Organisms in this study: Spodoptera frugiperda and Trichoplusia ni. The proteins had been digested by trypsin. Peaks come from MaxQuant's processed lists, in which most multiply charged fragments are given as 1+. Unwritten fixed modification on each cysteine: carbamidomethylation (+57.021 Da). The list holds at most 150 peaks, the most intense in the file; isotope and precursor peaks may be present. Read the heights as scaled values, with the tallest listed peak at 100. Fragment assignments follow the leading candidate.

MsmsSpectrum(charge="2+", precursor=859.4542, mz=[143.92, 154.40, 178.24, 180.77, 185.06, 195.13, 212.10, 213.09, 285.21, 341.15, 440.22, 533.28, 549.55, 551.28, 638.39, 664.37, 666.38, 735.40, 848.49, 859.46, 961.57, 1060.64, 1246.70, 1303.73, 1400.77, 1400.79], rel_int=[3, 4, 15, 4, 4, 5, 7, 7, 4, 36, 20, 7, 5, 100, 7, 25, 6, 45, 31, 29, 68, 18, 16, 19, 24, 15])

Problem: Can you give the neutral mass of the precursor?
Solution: 1716.894 Da, from (m/z − 1.00728) × 2.

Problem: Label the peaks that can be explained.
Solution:
ion	m/z
y5	551.28
y6 +L	664.37
y7 +A	735.40
y8 +L	848.49
y9 +L	961.57
y10 +V	1060.64
y12 +GE	1246.70
y13 +G	1303.73
y14 +P	1400.77
y5-H2O	533.28
b2-H2O	213.09
precursor 2+	859.46
int. PGG	212.10
int. PGGE	341.15
int. PGGEV	440.22

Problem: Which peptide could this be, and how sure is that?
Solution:
- ETSPGGEVLLALPSGYK	almost certain

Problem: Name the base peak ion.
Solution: What appears at m/z 551.28 is y5, namely the last 5 residues (PSGYK), charge 1+.

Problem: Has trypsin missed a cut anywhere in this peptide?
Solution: Missed sites: 0.

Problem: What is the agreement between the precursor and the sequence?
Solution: The calculated m/z equals 859.4540; accordingly, the error equals +0.3 ppm.

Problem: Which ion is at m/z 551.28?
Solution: The annotation at m/z 551.28 is y5, which stands for the last 5 residues (PSGYK), charge 1+.